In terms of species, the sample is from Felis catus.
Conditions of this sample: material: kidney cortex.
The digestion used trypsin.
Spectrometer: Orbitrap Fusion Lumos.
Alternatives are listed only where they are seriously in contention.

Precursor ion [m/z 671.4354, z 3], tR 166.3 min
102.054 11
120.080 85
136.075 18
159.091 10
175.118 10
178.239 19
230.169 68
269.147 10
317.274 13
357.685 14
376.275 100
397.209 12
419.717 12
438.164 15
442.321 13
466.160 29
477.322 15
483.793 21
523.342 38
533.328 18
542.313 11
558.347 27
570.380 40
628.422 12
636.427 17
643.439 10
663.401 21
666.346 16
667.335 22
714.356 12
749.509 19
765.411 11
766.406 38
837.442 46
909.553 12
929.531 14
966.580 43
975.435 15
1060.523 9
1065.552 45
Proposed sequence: [TMT6plex]-VLQPLEGVVVIIFK[TMT6plex]
ID confidence: very high
Theoretical neutral mass: 2011.2851 Da | Share of listed intensity explained: 47% | Cleavages seen: 8 of 13 | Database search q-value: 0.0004 | Protein match: CD166 antigen (ALCAM, A0ABI7X3W5) | Observed mass: 2011.284 Da
Assignments:
102.054 11 imm E
120.080 85 imm F
136.075 18 unassigned
159.091 10 unassigned
175.118 10 unassigned
178.239 19 unassigned
230.169 68 intact tag
269.147 10 unassigned
317.274 13 unassigned
357.685 14 unassigned
376.275 100 y(1)
397.209 12 internal PLEG
419.717 12 unassigned
438.164 15 unassigned
442.321 13 b(2)
466.160 29 unassigned
477.322 15 unassigned
483.793 21 unassigned
523.342 38 y(2)
533.328 18 unassigned
542.313 11 unassigned
558.347 27 unassigned
570.380 40 b(3)
628.422 12 unassigned
636.427 17 y(3)
643.439 10 unassigned
663.401 21 unassigned
666.346 16 unassigned
667.335 22 unassigned
714.356 12 unassigned
749.509 19 y(4)
765.411 11 unassigned
766.406 38 unassigned
837.442 46 unassigned
909.553 12 b(6)
929.531 14 unassigned
966.580 43 b(7)
975.435 15 unassigned
1060.523 9 unassigned
1065.552 45 unassigned